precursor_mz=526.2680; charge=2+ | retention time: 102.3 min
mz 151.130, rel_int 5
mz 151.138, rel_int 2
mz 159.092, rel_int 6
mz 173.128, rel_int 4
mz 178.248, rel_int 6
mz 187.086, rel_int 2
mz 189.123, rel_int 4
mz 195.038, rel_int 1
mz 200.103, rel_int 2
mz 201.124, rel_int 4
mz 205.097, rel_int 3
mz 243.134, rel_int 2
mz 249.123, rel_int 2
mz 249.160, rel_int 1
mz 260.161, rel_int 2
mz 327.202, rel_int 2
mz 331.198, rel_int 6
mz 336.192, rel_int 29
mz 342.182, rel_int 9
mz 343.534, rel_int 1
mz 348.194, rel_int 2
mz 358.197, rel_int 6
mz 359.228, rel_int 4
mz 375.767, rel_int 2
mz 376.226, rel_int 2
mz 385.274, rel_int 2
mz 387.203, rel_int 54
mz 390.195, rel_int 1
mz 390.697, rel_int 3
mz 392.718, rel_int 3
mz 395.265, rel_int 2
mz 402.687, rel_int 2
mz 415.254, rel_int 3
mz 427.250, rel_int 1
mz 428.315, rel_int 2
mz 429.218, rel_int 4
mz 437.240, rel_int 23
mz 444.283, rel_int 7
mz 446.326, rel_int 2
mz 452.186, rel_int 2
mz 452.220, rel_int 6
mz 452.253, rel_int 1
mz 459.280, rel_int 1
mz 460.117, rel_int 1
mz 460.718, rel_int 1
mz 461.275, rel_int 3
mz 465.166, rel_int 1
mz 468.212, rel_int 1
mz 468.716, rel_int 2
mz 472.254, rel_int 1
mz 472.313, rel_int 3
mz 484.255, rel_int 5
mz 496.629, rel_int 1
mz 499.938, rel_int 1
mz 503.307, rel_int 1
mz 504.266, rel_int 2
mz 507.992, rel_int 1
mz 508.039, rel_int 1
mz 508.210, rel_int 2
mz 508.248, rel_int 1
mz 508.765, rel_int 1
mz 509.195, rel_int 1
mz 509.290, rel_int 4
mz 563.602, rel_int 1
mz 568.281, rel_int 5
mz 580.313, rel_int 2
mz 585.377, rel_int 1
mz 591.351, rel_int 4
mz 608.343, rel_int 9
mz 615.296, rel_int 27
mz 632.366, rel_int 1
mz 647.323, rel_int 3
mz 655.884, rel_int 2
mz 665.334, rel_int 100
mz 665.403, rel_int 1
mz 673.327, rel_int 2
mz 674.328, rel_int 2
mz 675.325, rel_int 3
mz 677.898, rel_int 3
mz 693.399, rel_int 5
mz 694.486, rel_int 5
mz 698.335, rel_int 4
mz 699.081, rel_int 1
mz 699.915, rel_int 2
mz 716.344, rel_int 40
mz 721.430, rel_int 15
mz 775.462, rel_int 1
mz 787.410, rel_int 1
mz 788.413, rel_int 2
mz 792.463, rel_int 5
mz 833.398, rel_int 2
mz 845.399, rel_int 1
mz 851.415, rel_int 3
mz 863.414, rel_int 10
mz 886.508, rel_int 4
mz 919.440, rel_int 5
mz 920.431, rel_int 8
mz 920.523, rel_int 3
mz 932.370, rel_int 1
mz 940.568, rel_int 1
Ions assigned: 189.123 [y2], 336.192 [y3], 437.240 [y4], 568.281 [y5], 665.334 [y6], 851.415 [y7], 201.124 [b2], 387.203 [b3], 484.255 [b4], 615.296 [b5], 716.344 [b6], 863.414 [b7], 920.431 [b8], 647.323 [y6-H2O], 833.398 [y7-H2O], 698.335 [b6-H2O], 845.399 [b7-H2O], 173.128 [a2], 205.097 [int(FG)], 249.123 [int(TF)], 159.092 [imm(W)]
Possible sequences:
  SLWPMTFGL	confident
Mods: none | Mass error: +0.6 ppm | Backbone bonds with an ion: 7 of 8 | Source protein: NADH dehydrogenase [ubiquinone] iron-sulfur protein 7, mitochondrial (NDUFS7, O75251)

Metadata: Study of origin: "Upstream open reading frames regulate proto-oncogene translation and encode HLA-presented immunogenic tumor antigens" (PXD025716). Origin (species): Homo sapiens. Experimental condition: material: CD34-enriched hematopoietic progenitor cells from mobilized blood; clinical group: benign (no hematological malignancy); extract: HLA class I peptides (W6/32 immunoaffinity); method: nano-LC-MS/MS, Orbitrap Fusion Lumos, CID, positive. Prep note: protease digestion skipped. Precursor fragmentation: CID.